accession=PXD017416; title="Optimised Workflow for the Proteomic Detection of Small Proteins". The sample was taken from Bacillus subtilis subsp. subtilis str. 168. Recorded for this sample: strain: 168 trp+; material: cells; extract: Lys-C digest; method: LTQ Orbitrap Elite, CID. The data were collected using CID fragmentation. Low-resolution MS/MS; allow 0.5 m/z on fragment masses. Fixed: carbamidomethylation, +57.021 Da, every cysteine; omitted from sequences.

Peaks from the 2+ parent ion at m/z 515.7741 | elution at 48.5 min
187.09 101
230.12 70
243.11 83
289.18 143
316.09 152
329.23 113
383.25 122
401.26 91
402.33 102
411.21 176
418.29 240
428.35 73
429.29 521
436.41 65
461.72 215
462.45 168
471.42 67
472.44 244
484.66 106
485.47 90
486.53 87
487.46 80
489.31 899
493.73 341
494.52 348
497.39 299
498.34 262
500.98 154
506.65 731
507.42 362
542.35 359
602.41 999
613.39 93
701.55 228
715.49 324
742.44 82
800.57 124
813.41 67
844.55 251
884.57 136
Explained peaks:
289.18: y3 +AAK
418.29: y4 +E
489.31: y5 +A
602.41: y6 +I
715.49: y7 +L
844.55: y8 +E
187.09: b2 +AD
316.09: b3 +E
429.29: b4 +L
542.35: b5 +I
613.39: b6 +A
742.44: b7 +E
813.41: b8 +A
884.57: b9 +A
411.21: b4-H2O
401.26: a4 or y4-NH3
506.65: parent-H2O++
Candidate: ADELIAEAAK
Confidence: 0.99
Other contenders: n/a
PTMs: none | Molecular formula: C44H75N11O17 | Calculated monoisotopic mass: 1029.5342 Da | Precursor mass error: -0.6 ppm | Share of listed intensity explained: 59% | Protein: 2',3'-cyclic-nucleotide 2'-phosphodiesterase (ymdB, O31775) | Protein positions: 131-140 | Species: Bacillus subtilis | Order not fixed by the main ion series: A1-D2